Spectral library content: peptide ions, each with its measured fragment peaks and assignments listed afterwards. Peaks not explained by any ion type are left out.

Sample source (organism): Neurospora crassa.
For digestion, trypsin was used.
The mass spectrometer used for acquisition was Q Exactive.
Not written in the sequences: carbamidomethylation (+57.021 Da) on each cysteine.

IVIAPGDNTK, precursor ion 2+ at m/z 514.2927
{185.1650, 100} <a2>,
{631.3060, 81} <y6>,
{213.1600, 73} <b2>,
{226.1190, 59} <APG internal>,
{129.1030, 59} <y1-H2O>,
{147.1130, 33} <y1>,
{130.0870, 30} <y1-NH3>,
{316.1550, 27} <y6^2+>,
{702.3450, 19} <y7>,
{815.4300, 16} <y8>,
{362.2010, 15} <y3>
Estimated probability: 99%

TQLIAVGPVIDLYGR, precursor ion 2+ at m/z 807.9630
{230.1140, 100} <b2>,
{989.5440, 50} <y9>,
{343.1990, 49} <b3>,
{508.2890, 35} <y4>,
{1159.6500, 31} <y11>,
{227.1760, 30} <LI internal>,
{1088.6121, 25} <y10>,
{932.5230, 22} <y8>,
{199.1810, 20} <LI-CO internal>,
{175.1190, 14} <y1>,
{136.0760, 13} <imm. Y>,
{1272.7300, 11} <y12>,
{213.1600, 9} <VI internal>,
{298.2130, 8} <LIA internal>,
{242.1510, 8} <QL internal>,
{101.0720, 7} <imm. Q>,
{254.1500, 6} <VGP internal>,
{1385.8260, 6} <y13>,
{185.1650, 6} <VI-CO internal>,
{212.1030, 5} <b2-H2O>,
{155.0820, 5} <GP internal>,
{171.1140, 5} <AV internal>,
{143.1180, 5} <AV-CO internal>
Estimated probability: 99%

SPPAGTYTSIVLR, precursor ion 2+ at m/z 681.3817
{157.0980, 100} <a2>,
{1177.6600, 99} <y11>,
{185.0930, 39} <b2>,
{1009.5700, 32} <y9>,
{1080.6071, 31} <y10>,
{175.1200, 18} <y1>,
{637.8620, 16} <y12^2+>,
{141.1030, 16} <PA-CO internal>,
{282.1450, 14} <b3>,
{688.4370, 12} <y6>,
{851.5060, 12} <y7>,
{169.0980, 12} <PA internal>,
{129.0660, 10} <AG internal>,
{136.0760, 10} <imm. Y>,
{952.5380, 9} <y8>
Estimated probability: 90%